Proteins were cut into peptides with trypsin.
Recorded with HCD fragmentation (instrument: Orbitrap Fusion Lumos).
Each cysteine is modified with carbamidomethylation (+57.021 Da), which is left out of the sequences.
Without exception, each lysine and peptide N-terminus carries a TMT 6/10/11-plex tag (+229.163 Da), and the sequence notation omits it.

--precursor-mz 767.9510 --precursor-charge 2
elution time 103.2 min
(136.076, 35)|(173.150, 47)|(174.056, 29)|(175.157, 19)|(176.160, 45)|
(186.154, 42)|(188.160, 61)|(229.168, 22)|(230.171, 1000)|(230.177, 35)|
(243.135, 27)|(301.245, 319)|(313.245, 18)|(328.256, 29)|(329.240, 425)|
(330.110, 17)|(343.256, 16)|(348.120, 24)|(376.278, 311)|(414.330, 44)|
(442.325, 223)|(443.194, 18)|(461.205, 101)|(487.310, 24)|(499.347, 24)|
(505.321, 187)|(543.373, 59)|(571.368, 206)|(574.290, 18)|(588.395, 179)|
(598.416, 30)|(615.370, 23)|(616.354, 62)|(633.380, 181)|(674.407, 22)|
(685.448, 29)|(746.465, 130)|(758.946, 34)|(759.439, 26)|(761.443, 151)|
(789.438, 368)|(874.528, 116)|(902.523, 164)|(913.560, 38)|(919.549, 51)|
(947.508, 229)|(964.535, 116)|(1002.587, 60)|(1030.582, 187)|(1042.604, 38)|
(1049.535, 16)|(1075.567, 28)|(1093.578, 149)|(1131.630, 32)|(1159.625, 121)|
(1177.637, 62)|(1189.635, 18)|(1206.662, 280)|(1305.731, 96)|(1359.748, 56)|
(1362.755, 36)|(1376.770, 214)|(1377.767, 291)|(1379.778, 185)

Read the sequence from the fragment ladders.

The neutral mass calculated from the precursor m/z 767.9510 and charge 2+ is 1533.887 Da.

y ions: C-terminus first, starting mass water plus a proton (19.018):
y1 376.278: +357.260 = K(+229.16)
y2 505.321: +129.043 = E
y3 633.380: +128.059 = Q
y4 746.465: +113.085 = L/I
y 964.535: +218.070 = a gap that fits A + M(+15.99), or M + S (order open)
y 1093.578: +129.043 = E
y 1206.662: +113.084 = L/I
Subtracting the last y ion from MH+: 328.23 = V with the terminal +229.16

Starting from a proton (1.007), the b series reads from the N-terminus:
b1 329.240: +328.233 = V with the terminal +229.16
b2 442.325: +113.085 = L/I
b3 571.368: +129.043 = E
b 789.438: +218.070 = a gap that fits A + M(+15.99), or M + S (order open)
b 902.523: +113.085 = L/I
b 1030.582: +128.059 = Q
b 1159.625: +129.043 = E
From the last b ion to the whole peptide (MH+ - H2O): 357.26 = K(+229.16)

What the steps support is VLE{218.070}LQEK; they leave the rest open. L = Leu or Ile.

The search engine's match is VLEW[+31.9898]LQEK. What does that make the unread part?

Gap 218.070 -> W[+31.9898] (218.069)
Total: 1533.881 Da calculated, 1533.887 Da from the precursor.

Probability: 0.90
Fragment annotation: 230.171: intact tag; 243.135: LE internal; 301.245: a(1); 329.240: b(1); 330.110: EW[+31.9898]-H2O internal; 348.120: EW[+31.9898] internal; 376.278: y(1); 414.330: a(2); 442.325: b(2); 443.194: LEW[+31.9898]-H2O internal; 461.205: LEW[+31.9898] internal; 487.310: y(2)-H2O; 505.321: y(2); 543.373: a(3); 571.368: b(3); 574.290: LEW[+31.9898]L internal; 615.370: y(3)-H2O; 616.354: y(3)-NH3; 633.380: y(3); 746.465: y(4); 758.946: precursor-H2O++; 759.439: precursor-NH3++; 761.443: a(4); 789.438: b(4); 874.528: a(5); 902.523: b(5); 947.508: y(5)-NH3; 964.535: y(5); 1002.587: a(6); 1030.582: b(6); 1075.567: y(6)-H2O; 1093.578: y(6); 1131.630: a(7); 1159.625: b(7); 1189.635: y(7)-NH3; 1206.662: y(7)